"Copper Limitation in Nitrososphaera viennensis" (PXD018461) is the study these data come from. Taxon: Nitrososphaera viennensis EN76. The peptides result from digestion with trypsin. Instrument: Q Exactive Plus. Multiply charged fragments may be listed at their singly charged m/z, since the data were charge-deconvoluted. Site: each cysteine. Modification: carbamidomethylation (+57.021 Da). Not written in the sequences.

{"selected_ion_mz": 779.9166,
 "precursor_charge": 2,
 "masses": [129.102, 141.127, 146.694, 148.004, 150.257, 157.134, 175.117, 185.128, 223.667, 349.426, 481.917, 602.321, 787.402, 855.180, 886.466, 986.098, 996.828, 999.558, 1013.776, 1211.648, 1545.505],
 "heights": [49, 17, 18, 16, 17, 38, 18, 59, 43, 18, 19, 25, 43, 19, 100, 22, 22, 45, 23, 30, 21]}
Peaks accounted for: 175.117 y1 +R, 787.402 y7, 999.558 y9 +IV, 185.128 b2 +AL, 886.466 b8, 157.134 a2
Peptide candidates:
1) ALVEM[Oxidation]IVNDLAAQR, probable, 90%
Backbone bonds with an ion: 5 of 13 | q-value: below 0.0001 | Source protein: Uncharacterized protein (NVIE_020970, A0A060HLJ3)